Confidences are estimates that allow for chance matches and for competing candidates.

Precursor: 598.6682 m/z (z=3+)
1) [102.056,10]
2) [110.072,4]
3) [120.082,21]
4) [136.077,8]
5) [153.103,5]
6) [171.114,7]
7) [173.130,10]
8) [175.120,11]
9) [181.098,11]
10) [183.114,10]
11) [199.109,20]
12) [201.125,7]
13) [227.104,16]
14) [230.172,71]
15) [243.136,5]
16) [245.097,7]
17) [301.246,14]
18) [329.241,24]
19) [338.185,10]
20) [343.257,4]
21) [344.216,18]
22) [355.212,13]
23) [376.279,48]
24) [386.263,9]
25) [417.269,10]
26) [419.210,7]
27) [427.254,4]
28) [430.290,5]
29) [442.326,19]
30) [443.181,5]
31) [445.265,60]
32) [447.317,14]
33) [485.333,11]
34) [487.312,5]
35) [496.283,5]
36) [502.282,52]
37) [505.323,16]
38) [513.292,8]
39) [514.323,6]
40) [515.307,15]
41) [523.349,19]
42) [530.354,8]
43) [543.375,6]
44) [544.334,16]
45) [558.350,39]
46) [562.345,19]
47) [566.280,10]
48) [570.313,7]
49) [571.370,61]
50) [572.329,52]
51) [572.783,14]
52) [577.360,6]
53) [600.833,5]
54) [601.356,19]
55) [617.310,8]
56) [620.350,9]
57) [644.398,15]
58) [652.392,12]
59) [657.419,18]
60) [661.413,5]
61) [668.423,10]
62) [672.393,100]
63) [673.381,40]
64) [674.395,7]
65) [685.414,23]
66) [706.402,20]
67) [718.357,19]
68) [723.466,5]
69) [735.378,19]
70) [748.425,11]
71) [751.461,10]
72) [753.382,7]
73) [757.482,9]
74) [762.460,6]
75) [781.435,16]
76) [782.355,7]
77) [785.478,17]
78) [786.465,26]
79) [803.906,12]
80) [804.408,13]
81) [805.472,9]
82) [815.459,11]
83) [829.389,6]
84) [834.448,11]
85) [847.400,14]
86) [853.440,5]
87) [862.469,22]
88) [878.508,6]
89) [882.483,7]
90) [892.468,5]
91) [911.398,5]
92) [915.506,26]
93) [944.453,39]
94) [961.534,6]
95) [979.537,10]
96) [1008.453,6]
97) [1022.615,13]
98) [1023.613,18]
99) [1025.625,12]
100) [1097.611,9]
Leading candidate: (tmt)-VLEPM(ox)PTEEFK(tmt)
Estimated probability: 99%
Elemental formula: C76[13C]8H134N14[15N]2O24S
Calculated monoisotopic mass: 1792.9687 Da
Intensity explained: 24%
Cleavages seen: 10 of 10
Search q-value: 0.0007
Organism: Desulfitobacterium hafniense
Annotation:
376.279  y1 +K(tmt)
523.349  y2 +F
652.392  y3 +E
781.435  y4 +E
882.483  y5 +T
979.537  y6 +P
329.241  b1 +(tmt)-V
442.326  b2 +L
571.370  b3 +E
668.423  b4 +P
815.459  b5 +M(ox)
961.534  y6-H2O
751.461  b5-CH4SO
301.246  a1
543.375  a3
102.056  imm E
120.082  imm F
230.172  whole tag

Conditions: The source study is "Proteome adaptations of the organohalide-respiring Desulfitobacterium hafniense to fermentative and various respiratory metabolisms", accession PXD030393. Sample from Desulfitobacterium hafniense DCB-2. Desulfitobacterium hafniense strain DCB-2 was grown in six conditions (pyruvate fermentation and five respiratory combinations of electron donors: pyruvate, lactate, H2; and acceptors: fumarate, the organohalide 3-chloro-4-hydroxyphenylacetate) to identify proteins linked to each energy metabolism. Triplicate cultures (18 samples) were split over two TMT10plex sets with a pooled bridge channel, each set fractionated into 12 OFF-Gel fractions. Recorded for this sample: strain: DCB-2; material: cells; extract: OFF-Gel peptide fraction; fraction: 01. Proteins were digested with trypsin. The peptide ions were fragmented by HCD; the mass spectrometer was Orbitrap Fusion Lumos.